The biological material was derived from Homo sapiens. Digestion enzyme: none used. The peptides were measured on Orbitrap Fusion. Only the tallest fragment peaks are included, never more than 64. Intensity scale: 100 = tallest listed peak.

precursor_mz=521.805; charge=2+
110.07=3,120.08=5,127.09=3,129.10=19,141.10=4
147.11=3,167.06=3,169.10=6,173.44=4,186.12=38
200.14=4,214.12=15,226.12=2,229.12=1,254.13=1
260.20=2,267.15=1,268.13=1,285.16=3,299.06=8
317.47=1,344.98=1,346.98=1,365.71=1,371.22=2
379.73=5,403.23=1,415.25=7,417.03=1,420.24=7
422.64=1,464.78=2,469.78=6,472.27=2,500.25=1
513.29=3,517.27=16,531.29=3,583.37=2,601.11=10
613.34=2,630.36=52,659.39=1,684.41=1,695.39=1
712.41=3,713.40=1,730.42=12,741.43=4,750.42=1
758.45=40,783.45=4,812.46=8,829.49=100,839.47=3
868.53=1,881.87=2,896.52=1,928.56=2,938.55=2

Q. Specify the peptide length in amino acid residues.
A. It contains 9 residues.

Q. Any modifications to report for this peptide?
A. No, nothing to report.

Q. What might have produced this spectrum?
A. NVAKINREV (confident)

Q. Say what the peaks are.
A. [(403.23, "y3"), (517.27, "y4"), (630.36, "y5"), (758.45, "y6"), (379.73, "y6^2+"), (829.49, "y7"), (415.25, "y7^2+"), (928.56, "y8"), (464.78, "y8^2+"), (214.12, "b2"), (285.16, "b3"), (229.12, "y2-H2O"), (500.25, "y4-NH3"), (613.34, "y5-NH3"), (741.43, "y6-NH3"), (371.22, "y6-NH3^2+"), (812.46, "y7-NH3"), (267.15, "b3-H2O"), (268.13, "b3-NH3"), (186.12, "a2"), (513.29, "prec-NH3^2+"), (200.14, "internal AK")]

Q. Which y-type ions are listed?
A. y3, y4, y5, y6, y7 and y8.

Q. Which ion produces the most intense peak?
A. m/z 829.49 corresponds to y7, i.e. the last 7 residues (AKINREV), charge 1+.